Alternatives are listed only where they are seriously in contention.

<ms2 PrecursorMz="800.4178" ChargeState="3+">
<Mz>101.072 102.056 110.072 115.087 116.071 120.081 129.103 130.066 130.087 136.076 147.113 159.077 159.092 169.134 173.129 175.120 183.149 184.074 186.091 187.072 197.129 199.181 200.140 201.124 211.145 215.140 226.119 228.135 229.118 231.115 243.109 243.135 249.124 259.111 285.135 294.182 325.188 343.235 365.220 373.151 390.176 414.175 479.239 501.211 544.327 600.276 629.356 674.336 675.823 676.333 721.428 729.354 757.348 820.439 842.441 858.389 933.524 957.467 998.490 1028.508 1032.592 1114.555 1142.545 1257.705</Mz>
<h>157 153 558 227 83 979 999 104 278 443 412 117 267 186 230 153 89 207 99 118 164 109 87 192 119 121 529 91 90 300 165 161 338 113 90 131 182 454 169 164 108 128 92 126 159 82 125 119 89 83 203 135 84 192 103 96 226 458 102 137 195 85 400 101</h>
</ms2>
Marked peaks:
mz,ion
147.113,y1
544.327,y4
820.439,y6
933.524,y7
1032.592,y8
1257.705,y10
629.356,y10++
201.124,b2
729.354,b7
842.441,b8
957.467,b9
479.239,b9++
1028.508,b10
1142.545,b11
129.103,y1-H2O
130.087,y1-NH3
675.823,b13-NH3++
173.129,a2
1114.555,a11
325.188,int. PQV
101.072,imm(Q)
102.056,imm(E)
110.072,imm(H)
120.081,imm(F)
Potential peptides:
1. VTGRDEALDANPQVIFEHFLK | 99%
PTMs: none
Monoisotopic mass: 2398.2281 Da
Matched intensity: 50%
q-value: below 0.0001
From protein: Glycine cleavage system P protein (NCU02475, Q7SG89)
Location: 554-574

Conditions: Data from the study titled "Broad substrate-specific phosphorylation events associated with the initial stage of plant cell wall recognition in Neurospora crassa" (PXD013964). Species sampled: Neurospora crassa. Sample conditions: strain: FGSC 2489; genotype: wild type; medium: Vogel's salts, pre-grown on 2% sucrose; treatment: cellobiose; dose: 0.5%; time: 2 minute. The digesting enzyme was trypsin. MS/MS acquired on Q Exactive.